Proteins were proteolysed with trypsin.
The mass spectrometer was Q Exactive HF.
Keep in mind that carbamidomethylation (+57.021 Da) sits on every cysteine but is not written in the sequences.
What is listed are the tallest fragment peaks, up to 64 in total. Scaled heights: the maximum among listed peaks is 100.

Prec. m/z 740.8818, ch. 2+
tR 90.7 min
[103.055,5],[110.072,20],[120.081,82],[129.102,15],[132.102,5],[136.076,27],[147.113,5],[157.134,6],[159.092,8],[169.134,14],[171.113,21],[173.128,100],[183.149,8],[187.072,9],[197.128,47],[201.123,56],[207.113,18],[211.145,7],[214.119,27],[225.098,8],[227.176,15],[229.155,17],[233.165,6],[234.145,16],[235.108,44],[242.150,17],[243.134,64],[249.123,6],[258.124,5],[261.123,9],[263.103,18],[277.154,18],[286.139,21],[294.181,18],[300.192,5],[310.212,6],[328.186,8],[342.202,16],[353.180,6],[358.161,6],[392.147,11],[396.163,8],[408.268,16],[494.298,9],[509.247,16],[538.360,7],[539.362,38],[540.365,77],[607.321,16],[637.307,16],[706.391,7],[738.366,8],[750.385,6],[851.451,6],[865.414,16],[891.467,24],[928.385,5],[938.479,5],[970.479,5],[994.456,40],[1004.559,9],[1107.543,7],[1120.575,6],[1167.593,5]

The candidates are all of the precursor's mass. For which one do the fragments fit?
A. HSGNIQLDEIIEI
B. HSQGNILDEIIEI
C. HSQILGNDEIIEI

A, HSGNIQLDEIIEI. Tally of matched b and y ions: 9 for A, 7 for B and 6 for C.

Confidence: 99%
What each peak is:
243.134 y2-H2O
994.456 b9
110.072 imm(H)
509.247 b5
865.414 b8
637.307 b6
396.163 b4
225.098 b2
1107.543 b10
750.385 b7
132.102 y1